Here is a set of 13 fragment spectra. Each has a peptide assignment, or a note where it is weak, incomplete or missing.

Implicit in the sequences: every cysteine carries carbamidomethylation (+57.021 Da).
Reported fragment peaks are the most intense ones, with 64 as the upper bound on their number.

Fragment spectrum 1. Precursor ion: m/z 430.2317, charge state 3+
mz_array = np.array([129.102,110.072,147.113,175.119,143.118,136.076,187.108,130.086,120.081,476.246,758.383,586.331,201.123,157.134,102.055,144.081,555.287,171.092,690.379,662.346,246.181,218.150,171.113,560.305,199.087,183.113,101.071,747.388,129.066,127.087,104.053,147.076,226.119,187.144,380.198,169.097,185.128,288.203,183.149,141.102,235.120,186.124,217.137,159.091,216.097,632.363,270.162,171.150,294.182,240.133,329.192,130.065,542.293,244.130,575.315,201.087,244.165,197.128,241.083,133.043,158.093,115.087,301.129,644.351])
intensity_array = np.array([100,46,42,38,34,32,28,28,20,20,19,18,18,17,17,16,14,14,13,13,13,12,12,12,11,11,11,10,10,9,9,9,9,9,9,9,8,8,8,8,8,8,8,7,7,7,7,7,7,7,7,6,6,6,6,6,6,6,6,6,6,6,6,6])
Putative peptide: unknown

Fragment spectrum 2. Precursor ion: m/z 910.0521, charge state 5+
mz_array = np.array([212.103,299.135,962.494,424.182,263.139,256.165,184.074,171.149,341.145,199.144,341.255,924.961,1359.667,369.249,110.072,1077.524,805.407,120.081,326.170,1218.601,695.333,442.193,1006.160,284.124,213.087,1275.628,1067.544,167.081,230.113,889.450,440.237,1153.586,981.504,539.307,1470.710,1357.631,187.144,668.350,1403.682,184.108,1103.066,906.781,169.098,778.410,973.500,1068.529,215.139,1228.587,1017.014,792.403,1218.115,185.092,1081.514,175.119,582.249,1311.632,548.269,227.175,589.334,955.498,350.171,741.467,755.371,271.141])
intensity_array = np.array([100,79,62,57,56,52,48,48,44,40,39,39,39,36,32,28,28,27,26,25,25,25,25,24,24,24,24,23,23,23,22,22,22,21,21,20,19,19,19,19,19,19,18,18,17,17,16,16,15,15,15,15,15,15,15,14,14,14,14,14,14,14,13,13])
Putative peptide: no reliable match

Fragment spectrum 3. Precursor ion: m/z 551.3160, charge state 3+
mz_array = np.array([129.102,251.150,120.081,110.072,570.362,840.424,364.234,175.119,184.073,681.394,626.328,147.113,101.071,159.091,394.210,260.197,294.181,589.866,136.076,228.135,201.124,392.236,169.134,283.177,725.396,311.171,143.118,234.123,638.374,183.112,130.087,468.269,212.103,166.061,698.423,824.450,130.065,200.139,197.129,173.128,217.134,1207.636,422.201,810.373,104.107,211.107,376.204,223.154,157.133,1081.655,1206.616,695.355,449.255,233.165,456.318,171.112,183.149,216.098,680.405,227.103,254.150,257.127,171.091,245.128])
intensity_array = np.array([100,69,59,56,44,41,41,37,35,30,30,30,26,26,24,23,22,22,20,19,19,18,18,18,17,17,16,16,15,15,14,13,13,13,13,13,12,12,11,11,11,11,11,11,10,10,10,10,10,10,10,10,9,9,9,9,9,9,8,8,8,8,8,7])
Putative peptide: no peptide assigned

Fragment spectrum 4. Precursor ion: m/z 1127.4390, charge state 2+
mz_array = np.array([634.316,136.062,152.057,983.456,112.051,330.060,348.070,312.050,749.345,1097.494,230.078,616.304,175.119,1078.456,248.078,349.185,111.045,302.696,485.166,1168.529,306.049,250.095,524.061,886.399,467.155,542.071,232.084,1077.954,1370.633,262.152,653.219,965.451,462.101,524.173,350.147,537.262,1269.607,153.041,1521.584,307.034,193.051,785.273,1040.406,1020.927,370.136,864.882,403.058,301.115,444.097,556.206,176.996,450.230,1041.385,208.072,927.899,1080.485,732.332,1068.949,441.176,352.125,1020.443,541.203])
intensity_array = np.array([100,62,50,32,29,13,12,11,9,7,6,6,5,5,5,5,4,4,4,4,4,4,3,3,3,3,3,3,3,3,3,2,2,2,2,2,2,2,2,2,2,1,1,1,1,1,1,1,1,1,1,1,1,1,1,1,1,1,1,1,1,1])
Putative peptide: no peptide assigned

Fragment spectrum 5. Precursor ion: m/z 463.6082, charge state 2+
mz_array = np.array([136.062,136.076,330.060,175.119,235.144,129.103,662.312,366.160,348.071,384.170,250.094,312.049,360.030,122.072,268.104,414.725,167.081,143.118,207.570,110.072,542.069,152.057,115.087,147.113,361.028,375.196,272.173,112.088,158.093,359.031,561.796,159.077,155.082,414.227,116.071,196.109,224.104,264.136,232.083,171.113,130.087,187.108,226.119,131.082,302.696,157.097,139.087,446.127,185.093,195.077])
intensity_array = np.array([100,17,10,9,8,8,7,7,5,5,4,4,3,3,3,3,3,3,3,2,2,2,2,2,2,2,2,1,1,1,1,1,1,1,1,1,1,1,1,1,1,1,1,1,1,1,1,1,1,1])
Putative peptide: no peptide assigned

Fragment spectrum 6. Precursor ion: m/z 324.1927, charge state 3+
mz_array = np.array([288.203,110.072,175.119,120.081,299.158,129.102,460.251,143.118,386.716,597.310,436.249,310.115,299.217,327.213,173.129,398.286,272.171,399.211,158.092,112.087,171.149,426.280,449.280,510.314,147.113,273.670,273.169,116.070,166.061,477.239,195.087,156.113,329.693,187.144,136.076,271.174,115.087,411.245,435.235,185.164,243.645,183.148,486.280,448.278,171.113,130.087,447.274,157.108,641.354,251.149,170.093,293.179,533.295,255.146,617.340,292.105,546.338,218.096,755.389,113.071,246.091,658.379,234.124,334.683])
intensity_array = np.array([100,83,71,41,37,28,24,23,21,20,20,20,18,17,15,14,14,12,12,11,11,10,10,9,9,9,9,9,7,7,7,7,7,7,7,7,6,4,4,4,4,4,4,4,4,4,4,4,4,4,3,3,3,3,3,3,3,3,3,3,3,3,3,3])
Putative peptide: VVNMVRPR (fairly high)
Molecular formula: C41H75N15O10S
Share of listed intensity explained: 24%
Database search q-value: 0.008
Peak labels: 175.119 = y1; 272.171 = y2; 658.379 = y5; 329.693 = y5++; 386.716 = y6++; 436.249 = y7++; 157.108 = y1-H2O; 158.092 = y1-NH3; 255.146 = y2-NH3; 411.245 = y3-NH3; 510.314 = y4-NH3; 641.354 = y5-NH3; 755.389 = y6-NH3; 171.149 = a2; 112.087 = Imm-R-NH3

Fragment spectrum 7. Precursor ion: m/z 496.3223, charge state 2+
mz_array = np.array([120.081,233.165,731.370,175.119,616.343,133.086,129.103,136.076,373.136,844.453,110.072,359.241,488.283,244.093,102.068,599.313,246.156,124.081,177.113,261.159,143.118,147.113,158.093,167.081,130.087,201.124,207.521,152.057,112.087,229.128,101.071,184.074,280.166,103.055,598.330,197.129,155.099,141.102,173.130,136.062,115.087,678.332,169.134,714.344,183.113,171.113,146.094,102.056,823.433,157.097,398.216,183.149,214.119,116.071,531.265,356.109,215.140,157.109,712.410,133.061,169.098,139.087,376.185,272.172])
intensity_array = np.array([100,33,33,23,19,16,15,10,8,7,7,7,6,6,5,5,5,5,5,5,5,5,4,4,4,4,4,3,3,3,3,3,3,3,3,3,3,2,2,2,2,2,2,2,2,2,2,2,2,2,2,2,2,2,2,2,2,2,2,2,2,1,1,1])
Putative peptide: no peptide assigned

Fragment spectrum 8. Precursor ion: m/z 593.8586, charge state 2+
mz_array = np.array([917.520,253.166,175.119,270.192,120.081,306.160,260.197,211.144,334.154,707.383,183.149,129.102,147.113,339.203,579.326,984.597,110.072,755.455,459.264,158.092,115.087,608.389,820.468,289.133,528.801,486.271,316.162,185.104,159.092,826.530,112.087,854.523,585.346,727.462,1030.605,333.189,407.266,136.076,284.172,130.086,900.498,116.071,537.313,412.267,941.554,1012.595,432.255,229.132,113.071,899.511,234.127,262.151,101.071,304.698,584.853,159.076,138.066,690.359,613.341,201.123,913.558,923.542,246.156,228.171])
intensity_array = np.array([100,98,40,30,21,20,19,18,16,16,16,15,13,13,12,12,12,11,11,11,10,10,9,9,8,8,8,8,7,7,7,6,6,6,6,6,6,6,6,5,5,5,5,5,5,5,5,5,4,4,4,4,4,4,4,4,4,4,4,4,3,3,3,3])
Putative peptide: RLALNKSAASR (very low)
Peak labels: 175.119 = y1; 262.151 = y2; 333.189 = y3; 917.520 = y9; 459.264 = y9++; 1030.605 = y10; 270.192 = b2; 854.523 = b8; 1012.595 = b10; 158.092 = y1-NH3; 316.162 = y3-NH3; 899.511 = y9-H2O; 900.498 = y9-NH3; 253.166 = b2-NH3; 826.530 = a8; 984.597 = a10; 584.853 = precursor-H2O++; 585.346 = precursor-NH3++; 159.076 = int(SA); 112.087 = Imm-R-NH3

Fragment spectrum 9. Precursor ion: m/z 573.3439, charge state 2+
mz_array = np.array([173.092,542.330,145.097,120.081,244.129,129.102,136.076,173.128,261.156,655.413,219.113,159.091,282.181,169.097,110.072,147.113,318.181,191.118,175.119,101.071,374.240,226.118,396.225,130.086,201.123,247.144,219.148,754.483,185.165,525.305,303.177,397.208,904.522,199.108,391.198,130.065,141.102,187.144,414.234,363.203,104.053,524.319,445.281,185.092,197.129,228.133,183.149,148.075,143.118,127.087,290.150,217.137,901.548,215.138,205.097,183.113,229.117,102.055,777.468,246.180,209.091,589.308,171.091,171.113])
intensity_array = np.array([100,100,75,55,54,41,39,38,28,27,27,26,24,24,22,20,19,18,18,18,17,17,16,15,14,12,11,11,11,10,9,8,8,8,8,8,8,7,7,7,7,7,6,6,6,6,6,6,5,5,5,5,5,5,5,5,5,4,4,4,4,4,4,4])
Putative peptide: not identified

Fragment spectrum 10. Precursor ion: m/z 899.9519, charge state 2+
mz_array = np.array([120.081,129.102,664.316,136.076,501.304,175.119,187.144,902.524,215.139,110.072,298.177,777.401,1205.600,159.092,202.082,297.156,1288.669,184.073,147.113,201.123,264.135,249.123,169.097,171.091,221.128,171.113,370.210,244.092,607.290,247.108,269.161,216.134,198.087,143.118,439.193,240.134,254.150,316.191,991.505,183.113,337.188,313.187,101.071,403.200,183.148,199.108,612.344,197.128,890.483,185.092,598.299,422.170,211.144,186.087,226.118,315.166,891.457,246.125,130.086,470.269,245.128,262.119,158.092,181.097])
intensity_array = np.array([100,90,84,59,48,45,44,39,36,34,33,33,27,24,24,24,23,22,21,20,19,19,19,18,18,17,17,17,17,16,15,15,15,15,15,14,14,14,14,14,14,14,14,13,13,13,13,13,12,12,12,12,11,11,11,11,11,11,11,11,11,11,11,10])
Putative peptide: no confident match

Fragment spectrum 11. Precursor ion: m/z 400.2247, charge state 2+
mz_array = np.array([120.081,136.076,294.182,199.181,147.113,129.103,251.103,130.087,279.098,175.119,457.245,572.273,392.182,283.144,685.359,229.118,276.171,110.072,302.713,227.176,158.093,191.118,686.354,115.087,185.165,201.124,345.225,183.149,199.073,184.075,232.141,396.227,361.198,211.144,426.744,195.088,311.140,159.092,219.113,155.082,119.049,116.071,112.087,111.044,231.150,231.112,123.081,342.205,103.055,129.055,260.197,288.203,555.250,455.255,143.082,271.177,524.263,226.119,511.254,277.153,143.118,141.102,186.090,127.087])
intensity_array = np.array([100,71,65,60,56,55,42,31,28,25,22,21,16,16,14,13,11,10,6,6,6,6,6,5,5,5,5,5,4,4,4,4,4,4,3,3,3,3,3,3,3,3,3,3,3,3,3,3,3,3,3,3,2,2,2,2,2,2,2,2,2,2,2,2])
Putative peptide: no reliable match

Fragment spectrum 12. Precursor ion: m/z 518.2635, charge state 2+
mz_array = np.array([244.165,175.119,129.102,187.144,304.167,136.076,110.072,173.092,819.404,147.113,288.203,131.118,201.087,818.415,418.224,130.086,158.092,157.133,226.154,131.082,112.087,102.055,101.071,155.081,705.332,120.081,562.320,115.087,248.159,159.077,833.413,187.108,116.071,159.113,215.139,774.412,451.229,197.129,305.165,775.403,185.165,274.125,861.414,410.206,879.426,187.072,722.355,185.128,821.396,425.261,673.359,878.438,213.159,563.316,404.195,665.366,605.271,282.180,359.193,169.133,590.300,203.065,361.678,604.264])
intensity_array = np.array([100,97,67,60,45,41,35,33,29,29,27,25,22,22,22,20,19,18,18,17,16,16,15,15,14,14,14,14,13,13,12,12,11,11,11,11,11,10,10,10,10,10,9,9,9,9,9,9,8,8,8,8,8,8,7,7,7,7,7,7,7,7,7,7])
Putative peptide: AELDRFER (medium)
Peak labels: 175.119 = y1; 304.167 = y2; 451.229 = y3; 722.355 = y5; 361.678 = y5++; 418.224 = y6++; 201.087 = b2; 861.414 = b7; 158.092 = y1-NH3; 590.300 = y4-NH3; 705.332 = y5-NH3; 818.415 = y6-NH3; 173.092 = a2; 833.413 = a7; 102.055 = Imm-E; 112.087 = Imm-R-NH3; 120.081 = Imm-F

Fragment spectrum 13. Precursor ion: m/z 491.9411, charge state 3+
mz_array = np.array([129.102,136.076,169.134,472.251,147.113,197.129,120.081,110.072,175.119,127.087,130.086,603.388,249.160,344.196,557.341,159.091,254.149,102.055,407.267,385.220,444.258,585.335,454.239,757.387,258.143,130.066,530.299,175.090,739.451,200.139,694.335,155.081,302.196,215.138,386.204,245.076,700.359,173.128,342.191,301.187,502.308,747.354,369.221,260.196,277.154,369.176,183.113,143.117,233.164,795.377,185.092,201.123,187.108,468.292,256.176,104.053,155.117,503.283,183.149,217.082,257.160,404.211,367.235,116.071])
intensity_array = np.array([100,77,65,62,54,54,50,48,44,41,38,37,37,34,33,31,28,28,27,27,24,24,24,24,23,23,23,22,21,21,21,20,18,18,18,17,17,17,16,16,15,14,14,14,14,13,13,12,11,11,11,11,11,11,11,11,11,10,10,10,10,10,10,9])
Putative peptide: no confident match

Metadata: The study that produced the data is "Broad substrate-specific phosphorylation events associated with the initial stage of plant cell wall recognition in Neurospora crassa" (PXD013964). Taxonomy: Neurospora crassa. Peptides were produced with trypsin as the protease. The experiment used Q Exactive as its mass spectrometer.